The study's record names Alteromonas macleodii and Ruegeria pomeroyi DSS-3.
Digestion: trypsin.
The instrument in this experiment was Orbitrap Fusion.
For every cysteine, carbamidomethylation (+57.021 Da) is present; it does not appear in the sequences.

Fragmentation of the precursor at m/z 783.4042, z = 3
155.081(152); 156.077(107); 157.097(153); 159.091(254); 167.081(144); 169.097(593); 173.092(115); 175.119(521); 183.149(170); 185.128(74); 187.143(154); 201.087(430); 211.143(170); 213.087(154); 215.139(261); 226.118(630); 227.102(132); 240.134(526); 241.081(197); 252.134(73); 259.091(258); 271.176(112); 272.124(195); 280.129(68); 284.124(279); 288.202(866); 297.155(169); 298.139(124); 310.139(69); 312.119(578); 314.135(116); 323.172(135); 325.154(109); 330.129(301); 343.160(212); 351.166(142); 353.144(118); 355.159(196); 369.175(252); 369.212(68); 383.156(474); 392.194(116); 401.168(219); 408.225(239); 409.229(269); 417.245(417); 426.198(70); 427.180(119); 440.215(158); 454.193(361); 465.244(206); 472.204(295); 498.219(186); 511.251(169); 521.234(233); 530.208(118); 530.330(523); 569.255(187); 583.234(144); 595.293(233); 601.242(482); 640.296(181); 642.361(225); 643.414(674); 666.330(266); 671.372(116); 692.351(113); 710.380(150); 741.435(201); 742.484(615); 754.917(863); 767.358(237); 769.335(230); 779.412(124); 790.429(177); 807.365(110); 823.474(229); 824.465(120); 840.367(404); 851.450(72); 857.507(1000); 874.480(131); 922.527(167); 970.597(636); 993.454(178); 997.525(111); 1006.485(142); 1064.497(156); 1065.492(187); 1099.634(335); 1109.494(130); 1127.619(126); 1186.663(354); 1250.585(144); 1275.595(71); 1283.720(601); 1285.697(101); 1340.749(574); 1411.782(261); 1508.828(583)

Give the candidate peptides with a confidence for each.
1. EEAAAEPAAPAGPSELDVLLEIR | 99%

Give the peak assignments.
y7 = 857.507, y2 = 288.202, y14++ = 754.917, y5 = 643.414, y8 = 970.597, int(PAG) = 226.118, y6 = 742.484, y11 = 1283.720, int(PA) = 169.097, y14 = 1508.828, b3-H2O = 312.119, y12 = 1340.749, int(PAA) = 240.134, y4 = 530.330, y1 = 175.119, b6 = 601.242, b4-H2O = 383.156, int(EA) = 201.087, y3 = 417.245, b9 = 840.367, b5-H2O = 454.193, y10 = 1186.663, y9 = 1099.634, b3 = 330.129, b5 = 472.204, y13 = 1411.782, b2 = 259.091, int(AAEP) = 369.175, int(PAAPA) = 408.225, b8 = 769.335, y11++ = 642.361, b4 = 401.168, int(EAAA) = 343.160, int(PAAPAG) = 465.244, b2-H2O = 241.081, int(EAA) = 272.124, b12 = 1065.492, y15++ = 790.429, int(APAG) = 297.155, int(GP) = 155.081, b6-H2O = 583.234, int(PAGP) = 323.172, int(EP) = 227.102, y17++ = 874.480, int(AEP) = 298.139, int(PSE) = 314.135, int(EA-CO) = 173.092, y2-NH3 = 271.176, int(AEP-H2O) = 280.129
Looks chimeric with: KALAPNDLVVPEGLDFTAYDFALAGEPHR (4+, m/z 782.41): y3 = 409.229, y5 = 595.293, y6 = 666.330, b7 = 710.380, y7 = 779.412, y9 = 997.525